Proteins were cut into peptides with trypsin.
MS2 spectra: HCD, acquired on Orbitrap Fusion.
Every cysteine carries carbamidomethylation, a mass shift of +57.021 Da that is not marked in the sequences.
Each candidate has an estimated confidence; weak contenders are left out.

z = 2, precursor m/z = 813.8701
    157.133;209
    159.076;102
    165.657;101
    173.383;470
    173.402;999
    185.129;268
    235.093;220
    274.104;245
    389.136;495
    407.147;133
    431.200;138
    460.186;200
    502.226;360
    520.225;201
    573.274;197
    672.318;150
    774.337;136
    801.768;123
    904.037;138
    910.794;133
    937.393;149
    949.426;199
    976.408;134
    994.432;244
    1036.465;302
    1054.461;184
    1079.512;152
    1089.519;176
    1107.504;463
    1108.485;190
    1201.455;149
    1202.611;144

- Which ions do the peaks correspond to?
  {"y4-H2O": 389.136, "b12": 1107.504, "b5": 502.226, "y11-H2O": 1036.465, "b2": 185.129, "y3-H2O": 274.104, "b11": 994.432, "y2": 235.093, "a2": 157.133, "y5": 520.225, "y10-H2O": 949.426, "b6": 573.274, "y11": 1054.461, "b12-H2O": 1089.519, "y7-H2O": 672.318, "b10": 937.393, "b13-H2O": 1202.611, "b4": 431.200, "b9": 774.337, "b11-H2O": 976.408, "y4": 407.147, "AS internal": 159.076}

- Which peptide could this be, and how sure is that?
  AIMDAASGGYGLIDGTD
Certainty: 0.99
Other contenders: none in contention

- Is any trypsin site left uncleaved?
  Missed sites: 0.

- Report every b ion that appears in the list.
  b2, b4, b5, b6, b9, b10, b11 and b12.

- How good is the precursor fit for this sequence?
  The computed m/z is 813.8694; the error is therefore +0.8 ppm.

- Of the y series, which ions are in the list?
  y2, y4, y5 and y11.